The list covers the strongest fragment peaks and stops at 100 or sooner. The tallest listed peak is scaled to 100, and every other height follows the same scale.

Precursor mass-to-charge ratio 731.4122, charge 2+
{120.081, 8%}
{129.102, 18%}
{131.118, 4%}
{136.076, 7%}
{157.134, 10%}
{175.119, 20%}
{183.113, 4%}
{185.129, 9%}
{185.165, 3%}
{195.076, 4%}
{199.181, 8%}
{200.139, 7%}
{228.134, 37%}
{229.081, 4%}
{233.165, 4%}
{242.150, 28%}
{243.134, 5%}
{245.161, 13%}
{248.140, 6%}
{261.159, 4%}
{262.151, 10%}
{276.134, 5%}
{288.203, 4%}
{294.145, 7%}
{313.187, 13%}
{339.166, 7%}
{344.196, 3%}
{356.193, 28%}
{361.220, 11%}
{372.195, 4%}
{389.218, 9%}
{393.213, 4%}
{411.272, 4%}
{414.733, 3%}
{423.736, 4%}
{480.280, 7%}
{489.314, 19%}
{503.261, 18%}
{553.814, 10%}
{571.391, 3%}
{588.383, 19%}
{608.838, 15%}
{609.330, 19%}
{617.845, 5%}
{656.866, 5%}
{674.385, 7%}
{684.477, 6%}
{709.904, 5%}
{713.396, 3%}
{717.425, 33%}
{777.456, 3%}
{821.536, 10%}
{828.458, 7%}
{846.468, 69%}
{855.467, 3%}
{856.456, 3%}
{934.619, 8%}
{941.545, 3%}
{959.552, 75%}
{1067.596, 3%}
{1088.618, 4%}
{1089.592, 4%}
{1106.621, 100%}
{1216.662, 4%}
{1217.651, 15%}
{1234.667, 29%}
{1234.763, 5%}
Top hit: [Carbamyl]-ALQFLEEVKVSR
Estimated probability: 99%
Formula: C65H108N18O20
Explained intensity: 75%
Bonds covered: 11 of 11
Source protein: T-complex protein 1 subunit zeta (CCT6A, P40227)
Species: Homo sapiens
Residues whose order the peaks leave open: none
Fragment ions: y1+ = 175.119 | y2+ = 262.151 | y3+ = 361.220 | y4+ = 489.314 | y5+ = 588.383 | y6+ = 717.425 | y7+ = 846.468 | y7++ = 423.736 | y8+ = 959.552 | y8++ = 480.280 | y9+ = 1106.621 | y9++ = 553.814 | y10++ = 617.845 | y11++ = 674.385 | b2+ = 228.134 | b3+ = 356.193 | b4+ = 503.261 | y3-NH3+ = 344.196 | y7-H2O+ = 828.458 | y7-H2O++ = 414.733 | y8-H2O+ = 941.545 | y9-H2O+ = 1088.618 | y9-NH3+ = 1089.592 | y10-H2O+ = 1216.662 | y10-NH3+ = 1217.651 | y10-H2O++ = 608.838 | y10-NH3++ = 609.330 | b3-NH3+ = 339.166 | a2+ = 200.139 | int. FL-CO = 233.165 | int. LQ = 242.150 | int. LE = 243.134 | int. QF-CO = 248.140 | int. FL = 261.159 | int. QF = 276.134 | int. LQF = 389.218 | imm(F) = 120.081

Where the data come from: Sample origin: Homo sapiens. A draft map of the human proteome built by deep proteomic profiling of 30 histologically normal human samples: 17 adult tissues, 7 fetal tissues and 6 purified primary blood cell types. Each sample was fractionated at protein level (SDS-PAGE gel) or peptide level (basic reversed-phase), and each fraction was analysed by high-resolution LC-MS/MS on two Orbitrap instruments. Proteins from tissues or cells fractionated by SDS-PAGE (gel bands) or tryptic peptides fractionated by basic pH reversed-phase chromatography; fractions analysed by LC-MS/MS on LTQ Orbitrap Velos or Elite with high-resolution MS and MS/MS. Conditions of this sample: clinical group: histologically normal; time: adult; material: natural killer cells; extract: basic reversed-phase peptide fractionation; method: basic reversed-phase fractionation, LTQ Orbitrap Elite; fraction: 23. Cleaved with trypsin. Fragment ions were generated by HCD.